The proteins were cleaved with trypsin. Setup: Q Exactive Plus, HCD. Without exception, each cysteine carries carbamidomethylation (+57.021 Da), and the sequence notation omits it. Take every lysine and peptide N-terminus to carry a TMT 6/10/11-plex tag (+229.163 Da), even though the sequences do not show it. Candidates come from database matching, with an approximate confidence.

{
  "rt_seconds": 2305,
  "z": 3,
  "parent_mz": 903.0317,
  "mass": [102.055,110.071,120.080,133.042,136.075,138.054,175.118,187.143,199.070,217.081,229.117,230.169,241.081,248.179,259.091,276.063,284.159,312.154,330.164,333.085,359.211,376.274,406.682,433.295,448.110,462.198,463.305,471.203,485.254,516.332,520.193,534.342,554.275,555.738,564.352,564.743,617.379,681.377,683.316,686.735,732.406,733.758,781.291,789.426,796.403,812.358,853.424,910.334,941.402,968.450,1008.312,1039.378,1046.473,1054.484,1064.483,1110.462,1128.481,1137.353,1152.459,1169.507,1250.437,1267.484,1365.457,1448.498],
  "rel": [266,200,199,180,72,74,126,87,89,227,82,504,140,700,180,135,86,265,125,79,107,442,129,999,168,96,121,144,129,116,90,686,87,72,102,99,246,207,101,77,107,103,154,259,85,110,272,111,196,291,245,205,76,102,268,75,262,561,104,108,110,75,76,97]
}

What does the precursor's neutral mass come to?
2706.073 Da = 3 × (m/z − 1.00728).

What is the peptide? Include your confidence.
EGS[Phospho]S[Phospho]EEELDTLCDGDM[Oxidation]TGK - very strong, 99%

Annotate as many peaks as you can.
ion	m/z
imm. E	102.055
imm. C(cam)	133.042
internal DT-H2O	199.070
internal DT	217.081
internal LD	229.117
tag ion	230.169
internal EE-H2O	241.081
internal EE	259.091
internal CD	276.063
internal LDT-H2O	312.154
internal LDT	330.164
internal CDG	333.085
b1	359.211
y1	376.274
y2	433.295
internal CDGD	448.110
b3-H3PO4	485.254
y3-H2O	516.332
y3	534.342
y8-H2O++	555.738
y8++	564.743
y4-CH4SO	617.379
y4	681.377
y5-CH4SO	732.406
b5-H3PO4	781.291
y6-CH4SO	789.426
y5	796.403
y6	853.424
b6-H3PO4	910.334
y7	968.450
b6	1008.312
b7-H3PO4	1039.378
y8-CH4SO	1064.483
y8-H2O	1110.462
y8	1128.481
b7	1137.353
b8-H3PO4	1152.459
b8	1250.437
b9-H3PO4	1267.484
b9	1365.457
b10-H2O	1448.498